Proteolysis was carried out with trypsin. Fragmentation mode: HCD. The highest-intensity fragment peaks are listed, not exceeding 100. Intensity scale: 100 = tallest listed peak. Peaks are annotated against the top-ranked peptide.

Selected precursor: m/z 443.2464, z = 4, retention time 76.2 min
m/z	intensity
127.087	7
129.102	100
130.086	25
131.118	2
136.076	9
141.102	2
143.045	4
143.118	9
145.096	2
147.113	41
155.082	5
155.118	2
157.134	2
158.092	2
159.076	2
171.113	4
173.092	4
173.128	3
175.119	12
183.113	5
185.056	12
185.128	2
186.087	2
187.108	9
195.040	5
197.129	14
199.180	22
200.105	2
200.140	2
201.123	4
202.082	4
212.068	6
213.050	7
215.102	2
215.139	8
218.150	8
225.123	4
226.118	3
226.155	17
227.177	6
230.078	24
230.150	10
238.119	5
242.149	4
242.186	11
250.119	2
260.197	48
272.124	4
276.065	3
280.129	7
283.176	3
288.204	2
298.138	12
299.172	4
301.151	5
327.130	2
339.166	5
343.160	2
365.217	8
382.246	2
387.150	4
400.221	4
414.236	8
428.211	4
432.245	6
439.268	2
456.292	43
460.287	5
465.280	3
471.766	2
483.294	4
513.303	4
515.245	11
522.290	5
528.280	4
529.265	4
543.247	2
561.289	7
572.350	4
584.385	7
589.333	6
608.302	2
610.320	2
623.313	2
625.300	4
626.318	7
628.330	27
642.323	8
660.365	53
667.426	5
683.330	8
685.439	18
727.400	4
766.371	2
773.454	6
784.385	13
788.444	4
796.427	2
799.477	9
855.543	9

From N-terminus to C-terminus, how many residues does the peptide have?
Number of residues: 17.

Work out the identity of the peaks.
y1 at 147.113 | y2 at 260.197 | y4 at 432.245 | y5 at 561.289 | y7 at 788.444 | y9 2+ at 471.766 | y10 2+ at 522.290 | b2 at 242.186 | b4 at 414.236 | b5 at 513.303 | b6 at 628.330 | b7 at 727.400 | y1-H2O at 129.102 | y1-NH3 at 130.086 | b3-H2O 2+ at 141.102 | b6-H2O at 610.320 | internal-GDV at 272.124 | internal-GPK at 283.176 | internal-KGD at 301.151 | internal-GPKV at 382.246 | internal-GDVD at 387.150 | internal-KGDV at 400.221 | internal-PKVEGD at 626.318

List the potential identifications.
IKGDVDVTGPKVEGDLK (almost certain, 99%)

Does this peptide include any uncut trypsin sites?
n = 2; after K2 and K11.

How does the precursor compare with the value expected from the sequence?
The mass error is -0.3 ppm, as the calculated m/z is 443.2465.

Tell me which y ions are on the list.
y1, y2, y4, y5, y7, y9 and y10.

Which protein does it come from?
Neuroblast differentiation-associated protein AHNAK (AHNAK, Q09666), residues 2849 to 2865.